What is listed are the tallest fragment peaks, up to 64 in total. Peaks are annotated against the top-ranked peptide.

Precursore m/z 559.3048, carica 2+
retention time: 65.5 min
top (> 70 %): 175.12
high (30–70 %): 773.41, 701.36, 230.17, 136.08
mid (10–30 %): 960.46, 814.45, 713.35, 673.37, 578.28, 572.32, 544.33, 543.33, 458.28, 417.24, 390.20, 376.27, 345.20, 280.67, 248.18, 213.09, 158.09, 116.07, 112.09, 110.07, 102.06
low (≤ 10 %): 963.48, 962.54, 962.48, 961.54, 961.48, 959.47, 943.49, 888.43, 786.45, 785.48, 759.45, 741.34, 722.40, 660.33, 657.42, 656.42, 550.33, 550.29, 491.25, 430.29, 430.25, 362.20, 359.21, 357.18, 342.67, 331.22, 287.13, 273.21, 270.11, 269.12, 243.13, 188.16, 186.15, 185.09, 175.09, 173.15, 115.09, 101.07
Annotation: 175.12 y1+, 417.24 y3+, 660.33 y5+, 773.41 y6+, 345.20 b1+, 458.28 b2+, 572.32 b3+, 701.36 b4+, 814.45 b5+, 943.49 b6+, 158.09 y1-NH3+, 287.13 y2-NH3+, 430.29 a2+, 673.37 a4+, 786.45 a5+, 357.18 int(LNE), 102.06 immonium E, 112.09 immonium R-NH3, 230.17 cleaved tag
Peptide: (+229.16)-DLNELER - almost certain, 99%
Modified residues: a TMT 6/10/11-plex tag on the N-terminus | Calculated mass: 1116.5978 Da | Precursor mass error: -2.5 ppm | Matched intensity: 50% | Backbone bonds with an ion: 6 of 6 | Observed mass: 1116.595 Da | Residues whose order the peaks leave open: none

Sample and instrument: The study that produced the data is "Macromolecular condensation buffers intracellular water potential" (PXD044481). Sample species: Mus musculus. Recorded for this sample: material: primary lung fibroblasts; tmt channels: control, hypoosmotic, hyperosmotic, low temperature, high temperature (duplicates) mixed in one run. For digestion, trypsin was used. Fragmentation was carried out by HCD, with Q Exactive as the instrument.